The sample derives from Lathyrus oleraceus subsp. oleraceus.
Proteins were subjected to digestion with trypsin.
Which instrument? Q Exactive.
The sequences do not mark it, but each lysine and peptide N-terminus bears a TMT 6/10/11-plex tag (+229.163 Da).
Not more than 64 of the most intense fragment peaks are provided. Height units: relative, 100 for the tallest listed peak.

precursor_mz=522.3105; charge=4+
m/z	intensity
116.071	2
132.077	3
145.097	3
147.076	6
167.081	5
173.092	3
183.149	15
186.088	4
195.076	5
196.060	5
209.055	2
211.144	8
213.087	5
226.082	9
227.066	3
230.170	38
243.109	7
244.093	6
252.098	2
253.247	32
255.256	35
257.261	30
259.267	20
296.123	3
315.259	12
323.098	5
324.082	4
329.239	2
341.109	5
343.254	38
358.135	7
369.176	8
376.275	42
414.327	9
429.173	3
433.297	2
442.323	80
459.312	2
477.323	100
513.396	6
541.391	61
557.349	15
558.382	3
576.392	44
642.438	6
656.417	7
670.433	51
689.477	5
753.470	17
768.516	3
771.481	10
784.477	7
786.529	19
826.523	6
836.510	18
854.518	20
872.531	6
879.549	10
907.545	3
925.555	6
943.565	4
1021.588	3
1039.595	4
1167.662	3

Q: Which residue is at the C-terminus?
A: It is lysine (K).

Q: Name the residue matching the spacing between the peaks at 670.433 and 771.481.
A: The step is 101.048; threonine (T) has residue mass 101.048 and matches it.

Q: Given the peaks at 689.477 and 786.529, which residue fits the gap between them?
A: The residue matching the gap of 97.052 is proline (P), residue mass 97.053.

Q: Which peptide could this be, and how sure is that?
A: LVVETTANQDPLVTK - 0.99

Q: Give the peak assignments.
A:
y1+: 376.275
y2+: 477.323
y3+: 576.392
y4+: 689.477
y5+: 786.529
b1+: 343.254
b2+: 442.323
b3+: 541.391
b4+: 670.433
b5+: 771.481
b6+: 872.531
b7+: 943.565
y2-H2O+: 459.312
y3-H2O+: 558.382
y5-H2O+: 768.516
b5-H2O+: 753.470
b6-H2O+: 854.518
b7-H2O+: 925.555
b8-H2O+: 1039.595
b9-H2O+: 1167.662
a1+: 315.259
a2+: 414.327
a3+: 513.396
a4+: 642.438
internal TA-CO: 145.097
internal TA: 173.092
internal PL-CO: 183.149
internal AN: 186.088
internal PL: 211.144
internal DP: 213.087
internal NQ: 243.109
internal QD: 244.093
internal NQD: 358.135
internal ANQD: 429.173
whole tag: 230.170

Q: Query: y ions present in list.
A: y1, y2, y3, y4 and y5.